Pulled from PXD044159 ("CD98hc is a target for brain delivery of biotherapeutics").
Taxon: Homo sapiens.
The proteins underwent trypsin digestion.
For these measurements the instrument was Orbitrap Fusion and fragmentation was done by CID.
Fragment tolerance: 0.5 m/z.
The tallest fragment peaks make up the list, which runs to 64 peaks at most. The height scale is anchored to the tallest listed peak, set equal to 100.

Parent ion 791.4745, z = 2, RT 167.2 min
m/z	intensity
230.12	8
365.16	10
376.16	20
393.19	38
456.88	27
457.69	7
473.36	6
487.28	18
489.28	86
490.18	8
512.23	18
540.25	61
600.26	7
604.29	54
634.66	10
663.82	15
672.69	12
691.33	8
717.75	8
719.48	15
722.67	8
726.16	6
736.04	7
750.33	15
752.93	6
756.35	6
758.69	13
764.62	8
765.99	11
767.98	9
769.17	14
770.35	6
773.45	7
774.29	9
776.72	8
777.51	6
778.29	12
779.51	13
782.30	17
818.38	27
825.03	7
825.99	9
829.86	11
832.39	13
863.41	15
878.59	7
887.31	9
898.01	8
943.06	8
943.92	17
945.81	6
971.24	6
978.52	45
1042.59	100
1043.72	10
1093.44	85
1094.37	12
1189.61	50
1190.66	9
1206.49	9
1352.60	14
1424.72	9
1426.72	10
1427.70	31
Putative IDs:
1. [+229.1629]-YFPIIDDLK[+229.1629]	fairly high, 90%
Monoisotopic mass: 1580.9220 Da
Matched intensity: 61%
Protein match: Keratin, type I cytoskeletal 25 (KRT25, Q7Z3Z0)
Protein positions: 133-141
Neutral mass: 1580.934 Da
Labelled peaks: y7+ = 1042.59; y2+ = 489.28; b7+ = 1093.44; b2+ = 540.25; y3+ = 604.29; y8+ = 1189.61; b6+ = 978.52; b1+ = 393.19; y1+ = 376.16; a2+ = 512.23; prec-H2O++ = 782.30; b4+ = 750.33; y4+ = 719.48; b5+ = 863.41; y5+ = 832.39; b7+ M+1 = 1094.37; y7+ M+1 = 1043.72; a1+ = 365.16; b8+ = 1206.49; y8+ M+1 = 1190.66; y2+ M+1 = 490.18; y6++ = 473.36